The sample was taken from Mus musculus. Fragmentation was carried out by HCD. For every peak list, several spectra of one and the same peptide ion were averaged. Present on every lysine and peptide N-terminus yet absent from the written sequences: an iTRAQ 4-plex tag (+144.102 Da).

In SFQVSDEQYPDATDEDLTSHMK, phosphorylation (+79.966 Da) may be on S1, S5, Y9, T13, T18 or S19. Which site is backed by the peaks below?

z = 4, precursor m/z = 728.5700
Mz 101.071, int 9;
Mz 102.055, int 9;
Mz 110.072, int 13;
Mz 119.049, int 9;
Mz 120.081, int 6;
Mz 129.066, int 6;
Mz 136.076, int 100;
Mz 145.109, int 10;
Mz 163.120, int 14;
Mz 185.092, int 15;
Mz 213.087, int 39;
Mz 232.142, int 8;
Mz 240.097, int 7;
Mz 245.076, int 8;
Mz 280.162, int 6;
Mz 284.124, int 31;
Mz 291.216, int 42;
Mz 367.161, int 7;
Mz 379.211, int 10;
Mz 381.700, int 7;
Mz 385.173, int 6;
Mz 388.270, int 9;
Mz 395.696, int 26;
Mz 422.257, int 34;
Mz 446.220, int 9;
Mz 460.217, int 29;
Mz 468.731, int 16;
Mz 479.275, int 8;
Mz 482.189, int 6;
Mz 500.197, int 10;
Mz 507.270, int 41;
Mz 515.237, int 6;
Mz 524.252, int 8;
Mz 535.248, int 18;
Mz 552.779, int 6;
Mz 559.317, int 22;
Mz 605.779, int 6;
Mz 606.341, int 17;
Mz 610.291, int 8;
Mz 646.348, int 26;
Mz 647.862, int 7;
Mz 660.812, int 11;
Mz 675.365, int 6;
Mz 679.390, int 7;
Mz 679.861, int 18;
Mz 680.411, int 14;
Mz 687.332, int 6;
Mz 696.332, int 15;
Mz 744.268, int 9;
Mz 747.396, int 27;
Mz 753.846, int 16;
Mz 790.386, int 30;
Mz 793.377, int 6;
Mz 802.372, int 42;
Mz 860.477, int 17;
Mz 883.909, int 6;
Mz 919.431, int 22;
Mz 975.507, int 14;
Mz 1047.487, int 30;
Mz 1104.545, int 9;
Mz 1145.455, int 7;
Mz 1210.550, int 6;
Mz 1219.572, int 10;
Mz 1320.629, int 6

S5 bears the modification, and the peptide is SFQVS(+79.97)DEQYPDATDEDLTSHMK. Localization to S5 is in line with b2+ at 379.211, b3+ at 507.270 and b4+ at 606.341; localization to S1 is not. S5 fits y14++ at 883.909 and b8+ at 1145.455; the alternative, Y9, fails to. y13+++ at 535.248, y12++ at 753.846 and y13++ at 802.372: consistent with S5, not with T13.

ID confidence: high
Peak annotations: 136.076 is Imm-Y | 291.216 is y1+ | 802.372 is y13++ | 507.270 is b3+ | 213.087 is PD internal | 422.257 is y2+ | 284.124 is PDA internal | 1047.487 is b8-H3PO4+ | 790.386 is b6-H3PO4+ | 747.396 is y5+ | 646.348 is y4+ | 559.317 is y3+ | 919.431 is b7-H3PO4+ | 535.248 is y13+++ | 606.341 is b4+ | 860.477 is y6+ | 753.846 is y12++ | 185.092 is PD-CO internal | 696.332 is y11++ | 975.507 is y7+ | 110.072 is Imm-H | 660.812 is y10++ | 379.211 is b2+ | 1219.572 is y9+ | 500.197 is PDATD internal | 145.109 is cleaved tag | 102.055 is Imm-E | 101.071 is Imm-Q | 1104.545 is y8+ | 232.142 is b1+ | 479.275 is a3+ | 245.076 is DE internal | 610.291 is y9++ | 1145.455 is b8+ | 120.081 is Imm-F | 385.173 is PDAT internal | 1210.550 is b9-H3PO4+ | 793.377 is y13-H2O++ | 675.365 is b5-H3PO4+ | 687.332 is y11-H2O++ | 552.779 is y8++ | 883.909 is y14++ | 1320.629 is y10+ | 280.162 is y3++